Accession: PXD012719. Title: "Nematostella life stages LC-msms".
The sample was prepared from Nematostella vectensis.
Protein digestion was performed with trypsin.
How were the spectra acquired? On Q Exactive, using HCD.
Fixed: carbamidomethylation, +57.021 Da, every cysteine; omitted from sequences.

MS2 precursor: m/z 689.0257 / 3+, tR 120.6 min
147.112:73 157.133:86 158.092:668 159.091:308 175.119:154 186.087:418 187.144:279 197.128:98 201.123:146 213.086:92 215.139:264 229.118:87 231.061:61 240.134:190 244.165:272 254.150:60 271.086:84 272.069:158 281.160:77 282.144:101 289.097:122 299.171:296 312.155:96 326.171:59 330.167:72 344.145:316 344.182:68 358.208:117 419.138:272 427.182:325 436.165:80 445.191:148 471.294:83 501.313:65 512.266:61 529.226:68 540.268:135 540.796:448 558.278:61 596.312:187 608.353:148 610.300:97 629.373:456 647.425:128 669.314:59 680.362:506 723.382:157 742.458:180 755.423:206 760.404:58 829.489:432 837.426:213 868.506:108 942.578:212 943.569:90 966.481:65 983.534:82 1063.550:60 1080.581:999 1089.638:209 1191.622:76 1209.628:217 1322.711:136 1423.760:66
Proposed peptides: {"NALDDLTLEPDIFHLNPK": "99%"}
Chemical formula: C93H145N23O30
Theoretical neutral mass: 2064.0528 Da
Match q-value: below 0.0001
Organism: Nematostella vectensis
Observed mass: 2064.055 Da
Order not shown by the fragments: N1-A2
Peak identities:
147.11,y1
158.09,a2
186.09,b2
187.14,internal LT-CO
197.13,internal LT-H2O
201.12,internal LD-CO
213.09,internal PD
215.14,internal LT
229.12,internal LD
231.06,internal DD
244.17,y2
281.16,b3-H2O
282.14,b3-NH3
299.17,b3
312.16,internal DLT-H2O
326.17,internal PDI
330.17,internal DLT
344.15,internal LDD
344.18,internal TLE
358.21,y3
445.19,internal DDLT
471.29,y4
529.23,b5
540.80,y9++
596.31,y10-H2O++
608.35,y5
610.30,internal PDIFH
723.38,internal PDIFHL
755.42,y6
760.40,y13-NH3++
868.51,y7
983.53,y8
1063.55,y9-NH3
1080.58,y9
1191.62,y10-H2O
1209.63,y10
1322.71,y11
1423.76,y12